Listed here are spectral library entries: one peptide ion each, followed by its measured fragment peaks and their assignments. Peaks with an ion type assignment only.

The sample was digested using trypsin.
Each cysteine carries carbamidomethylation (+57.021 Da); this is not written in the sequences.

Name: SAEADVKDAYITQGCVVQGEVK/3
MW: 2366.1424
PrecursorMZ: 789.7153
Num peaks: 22
288.1122 20 b3
432.2391 20 y4
444.1978 17 b9^2
525.7365 13 b10^2
543.2642 11 y10-18^2
552.2720 52 y10^2
560.3004 100 y5
573.2502 13 b6
602.7982 47 y11^2
632.8085 32 b12^2
650.8217 16 y12-17^2
659.3669 98 y6
696.8256 10 b13^2
758.4394 47 y7
783.7307 9 precursor-18^3
816.3772 13 b8
887.4144 19 b9
918.4701 19 y8
947.4837 12 y17^2
975.4933 86 y9
1005.0236 9 y18^2
1317.6700 42 y12
Confidence in the match: 99%

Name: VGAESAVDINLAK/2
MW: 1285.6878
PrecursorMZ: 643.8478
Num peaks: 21
228.1310 9 b3
329.1809 9 a4
331.2314 7 y3
357.1717 35 b4
386.7307 8 y7^2
426.1934 15 b5-18
444.2018 14 b5
445.2678 21 y4
497.2318 12 b6-18
515.2355 13 b6
521.2791 10 y10-18^2
558.3580 42 y5
614.3080 16 b7
673.3840 100 y6
772.4510 86 y7
843.4874 71 y8
912.5126 8 y9-18
930.5244 74 y9
1059.5652 27 y10
1169.6027 22 y12-18
1187.6309 23 y12
Confidence in the match: 99%

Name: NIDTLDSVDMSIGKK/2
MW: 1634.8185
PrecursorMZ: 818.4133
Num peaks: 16
332.2270 2 y3
343.1545 2 b3
426.1967 6 b4-18
444.2024 5 b4
445.3095 2 y4
532.3422 4 y5
647.3297 2 y12^2
663.3832 7 y6
672.3203 4 b6
704.8521 2 y13^2
778.4104 4 y7
858.4229 1 b8
877.4809 1 y8
964.5109 6 y9
1079.5432 3 y10
1635.8156 100 precursor
Confidence in the match: 99%

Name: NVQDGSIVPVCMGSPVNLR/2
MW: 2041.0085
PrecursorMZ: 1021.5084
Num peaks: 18
301.1100 2 int QDG
342.1738 4 b3
514.2241 2 b5
598.3625 3 y5
601.2532 9 b6
615.3065 3 y11^2
685.3994 2 y6
696.3270 14 b7-18
714.3346 12 b7
742.4177 6 y7
795.3940 14 b8-18
813.4079 45 b8
1012.9943 1 precursor-17^2
1013.5042 2 precursor-17^2 M+1
1033.4893 5 y9
1229.6056 22 y11
1828.8962 8 y17
2042.0057 100 precursor
Confidence in the match: 99%

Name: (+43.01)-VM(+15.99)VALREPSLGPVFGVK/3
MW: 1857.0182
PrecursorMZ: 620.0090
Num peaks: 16
290.1112 13 b2
389.1785 3 b3
450.2636 8 y4
460.2156 2 b4
549.3306 2 y5
643.3610 4 y12^2
646.3870 15 y6
703.4133 10 y7
776.4553 2 y15-17^2
816.4960 3 y8
856.4798 2 b16^2
1000.5812 2 y10
1042.5370 2 b9
1398.8000 19 y13
1469.8385 100 y14
1568.9076 66 y15
Confidence in the match: 85%